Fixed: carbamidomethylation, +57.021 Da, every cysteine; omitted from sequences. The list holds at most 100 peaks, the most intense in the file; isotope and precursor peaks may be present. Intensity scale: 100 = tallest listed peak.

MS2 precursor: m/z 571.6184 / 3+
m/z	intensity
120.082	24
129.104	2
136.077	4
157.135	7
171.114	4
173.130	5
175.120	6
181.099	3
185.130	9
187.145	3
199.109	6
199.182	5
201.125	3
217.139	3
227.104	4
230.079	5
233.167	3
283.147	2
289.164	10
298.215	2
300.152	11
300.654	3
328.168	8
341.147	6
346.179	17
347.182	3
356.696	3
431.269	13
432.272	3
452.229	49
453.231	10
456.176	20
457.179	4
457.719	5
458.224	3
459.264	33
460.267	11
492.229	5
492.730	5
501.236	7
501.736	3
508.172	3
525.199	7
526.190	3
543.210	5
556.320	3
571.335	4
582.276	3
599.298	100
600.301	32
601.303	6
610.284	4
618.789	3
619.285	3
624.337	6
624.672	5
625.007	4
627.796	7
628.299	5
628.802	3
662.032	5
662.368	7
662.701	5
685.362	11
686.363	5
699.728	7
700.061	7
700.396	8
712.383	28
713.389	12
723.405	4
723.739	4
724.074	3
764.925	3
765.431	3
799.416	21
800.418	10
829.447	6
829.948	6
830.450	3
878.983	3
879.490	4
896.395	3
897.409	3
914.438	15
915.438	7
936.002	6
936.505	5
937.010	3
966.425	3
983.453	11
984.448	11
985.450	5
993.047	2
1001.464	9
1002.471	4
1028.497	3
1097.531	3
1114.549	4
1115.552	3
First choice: PTFLPENDSLFYNR
How sure: secure, 99%
Chemical formula: C79H113N19O24; Theoretical neutral mass: 1711.8206 Da; Intensity explained: 75%; Bonds covered: 11 of 13; Protein match: Calpain-6 (CAPN6, Q9Y6Q1); Protein positions: 30-43; Stretches of unproven order: P1-T2, N7-D8
Peak identities:
120.082 immonium F
136.077 immonium Y
171.114 a2
173.130 int(SL-CO)
175.120 y1
181.099 b2-H2O
199.109 b2
201.125 int(SL)
227.104 int(PE)
230.079 int(ND)
289.164 y2
300.152 y4++
300.654 y4++ isotope
328.168 b3-H2O
341.147 int(PEN)
346.179 b3
347.182 b3 isotope
356.696 y5++
431.269 a4
432.272 a4 isotope
452.229 y3
453.231 y3 isotope
456.176 int(PEND)
457.179 int(PEND) isotope
459.264 b4
460.267 b4 isotope
543.210 int(PENDS)
556.320 b5
582.276 y4-NH3
599.298 y4
600.301 y4 isotope
601.303 y4 2nd isotope
618.789 y10-H2O++
619.285 y10-NH3++
627.796 y10++
628.299 y10++ isotope
628.802 y10++ 2nd isotope
685.362 b6
686.363 b6 isotope
712.383 y5
713.389 y5 isotope
799.416 y6
800.418 y6 isotope
914.438 b8
915.438 b8 isotope
983.453 b9-H2O
984.448 b9-H2O isotope
985.450 b9-H2O 2nd isotope
1001.464 b9
1002.471 b9 isotope
1028.497 y8
1097.531 b10-NH3
1114.549 b10
1115.552 b10 isotope

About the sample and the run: The sample was prepared from Homo sapiens. Fragmentation used: HCD.